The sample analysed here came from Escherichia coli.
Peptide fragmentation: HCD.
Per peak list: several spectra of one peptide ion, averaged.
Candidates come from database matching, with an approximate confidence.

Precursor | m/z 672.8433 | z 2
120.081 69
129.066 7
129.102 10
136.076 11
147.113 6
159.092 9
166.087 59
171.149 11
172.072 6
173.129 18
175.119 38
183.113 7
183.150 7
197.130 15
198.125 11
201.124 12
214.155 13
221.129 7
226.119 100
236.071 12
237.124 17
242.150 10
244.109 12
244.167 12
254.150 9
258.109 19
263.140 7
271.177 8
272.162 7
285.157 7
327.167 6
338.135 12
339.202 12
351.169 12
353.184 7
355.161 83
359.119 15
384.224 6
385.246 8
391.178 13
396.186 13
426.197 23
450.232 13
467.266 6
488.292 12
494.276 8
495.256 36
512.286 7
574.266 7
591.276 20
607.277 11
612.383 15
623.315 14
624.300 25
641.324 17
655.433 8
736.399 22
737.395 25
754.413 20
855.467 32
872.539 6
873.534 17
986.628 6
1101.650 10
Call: QIGNVELPQEAF (confidence 99%)
PTMs: none
Backbone bonds with an ion: 6 of 11
Protein: Elongation factor 4 (lepA, P60785)
Location: 577-588
Protein's organism: Escherichia coli
Peak labels:
120.081 → Imm-F
166.087 → y1
214.155 → a2
237.124 → y2
242.150 → b2
271.177 → a3
285.157 → int(IGN)
339.202 → int(LPQ)
355.161 → int(PQE)
384.224 → int(IGNV)
396.186 → b4-17
426.197 → int(PQEA)
494.276 → b5-18
495.256 → b5-17
512.286 → b5
591.276 → y5
623.315 → b6-18
624.300 → b6-17
641.324 → b6
736.399 → b7-18
737.395 → b7-17
754.413 → b7